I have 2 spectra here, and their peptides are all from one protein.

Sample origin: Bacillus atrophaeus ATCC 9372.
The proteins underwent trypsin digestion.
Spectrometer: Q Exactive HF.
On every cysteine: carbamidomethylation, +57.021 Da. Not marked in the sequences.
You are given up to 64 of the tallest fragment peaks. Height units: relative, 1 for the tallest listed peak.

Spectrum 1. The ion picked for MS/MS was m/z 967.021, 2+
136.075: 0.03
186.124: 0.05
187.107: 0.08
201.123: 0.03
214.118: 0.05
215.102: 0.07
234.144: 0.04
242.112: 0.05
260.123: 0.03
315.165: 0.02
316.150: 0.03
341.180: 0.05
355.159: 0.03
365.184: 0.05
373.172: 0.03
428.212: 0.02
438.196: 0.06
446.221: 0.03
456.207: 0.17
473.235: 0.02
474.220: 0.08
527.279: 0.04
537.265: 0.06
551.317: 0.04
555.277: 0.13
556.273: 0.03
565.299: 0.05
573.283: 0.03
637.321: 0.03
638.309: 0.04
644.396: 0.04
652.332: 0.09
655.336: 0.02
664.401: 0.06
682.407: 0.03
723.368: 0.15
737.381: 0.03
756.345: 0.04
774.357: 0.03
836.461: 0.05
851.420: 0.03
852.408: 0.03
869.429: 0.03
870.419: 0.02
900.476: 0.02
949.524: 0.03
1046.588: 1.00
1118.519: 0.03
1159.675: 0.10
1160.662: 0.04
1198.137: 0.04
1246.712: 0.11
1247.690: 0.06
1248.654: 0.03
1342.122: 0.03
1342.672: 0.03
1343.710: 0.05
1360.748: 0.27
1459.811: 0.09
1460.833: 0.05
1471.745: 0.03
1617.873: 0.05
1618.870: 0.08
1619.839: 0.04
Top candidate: DVTGTVNSIPLIASSIMSK - 0.99
Interpreted peaks:
234.144	y(2)
365.184	y(3)
565.299	y(5)
652.332	y(6)
723.368	y(7)
836.461	y(8)
949.524	y(9)
1046.588	y(10)
1159.675	y(11)
1246.712	y(12)
1360.748	y(13)
1459.811	y(14)
1617.873	y(16)
215.102	b(2)
316.150	b(3)
373.172	b(4)
474.220	b(5)
573.283	b(6)
774.357	b(8)
1343.710	y(13)-NH3
355.159	b(4)-H2O
456.207	b(5)-H2O
555.277	b(6)-H2O
756.345	b(8)-H2O
869.429	b(9)-H2O
870.419	b(9)-NH3
187.107	a(2)
446.221	a(5)
186.124	int VN-CO
201.123	int VT
214.118	int VN
242.112	int TGT-H2O
260.123	int TGT
315.165	int TVN
1618.870	y(16) 13C

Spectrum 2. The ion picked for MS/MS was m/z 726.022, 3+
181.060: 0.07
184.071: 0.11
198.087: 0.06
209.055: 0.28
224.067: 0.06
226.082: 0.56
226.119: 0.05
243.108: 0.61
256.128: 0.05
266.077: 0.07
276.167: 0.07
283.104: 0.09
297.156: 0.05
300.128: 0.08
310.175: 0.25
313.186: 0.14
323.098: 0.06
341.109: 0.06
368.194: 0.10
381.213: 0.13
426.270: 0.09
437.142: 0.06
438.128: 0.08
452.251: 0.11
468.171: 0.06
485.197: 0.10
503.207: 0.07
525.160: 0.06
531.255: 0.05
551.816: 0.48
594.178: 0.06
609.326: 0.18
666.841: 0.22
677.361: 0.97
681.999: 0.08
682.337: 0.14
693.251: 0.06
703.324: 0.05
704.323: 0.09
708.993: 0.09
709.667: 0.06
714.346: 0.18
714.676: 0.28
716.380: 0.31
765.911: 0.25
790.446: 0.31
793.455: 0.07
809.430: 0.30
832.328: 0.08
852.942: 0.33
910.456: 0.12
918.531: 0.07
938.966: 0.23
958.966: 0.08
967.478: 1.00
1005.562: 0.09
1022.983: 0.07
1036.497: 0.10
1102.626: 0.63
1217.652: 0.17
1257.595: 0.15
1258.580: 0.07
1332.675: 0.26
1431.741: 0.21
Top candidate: NQGGDSSVVDDPSKLPQAAYK - 0.99
Interpreted peaks:
310.175	y(2)
381.213	y(3)
452.251	y(4)
677.361	y(6)
790.446	y(7)
918.531	y(8)
1005.562	y(9)
1102.626	y(10)
551.816	y(10)^2
1217.652	y(11)
609.326	y(11)^2
1332.675	y(12)
666.841	y(12)^2
1431.741	y(13)
716.380	y(13)^2
765.911	y(14)^2
809.430	y(15)^2
852.942	y(16)^2
910.456	y(17)^2
938.966	y(18)^2
967.478	y(19)^2
243.108	b(2)
300.128	b(3)
958.966	y(19)-NH3^2
1022.983	y(20)-NH3^2
226.082	b(2)-NH3
283.104	b(3)-NH3
226.119	int PQ
297.156	int PQA
313.186	int PSK
368.194	int PQAA
426.270	int PSKL
531.255	int PQAAY

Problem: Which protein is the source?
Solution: Pyrimidine-nucleoside phosphorylase (BATR1942_17740, A0ABM5M2R0).

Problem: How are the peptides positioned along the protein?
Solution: DVTGTVNSIPLIASSIMSK (169-187), NQGGDSSVVDDPSKLPQAAYK (315-335).

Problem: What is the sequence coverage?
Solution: Covered residues: 40/433 (9%).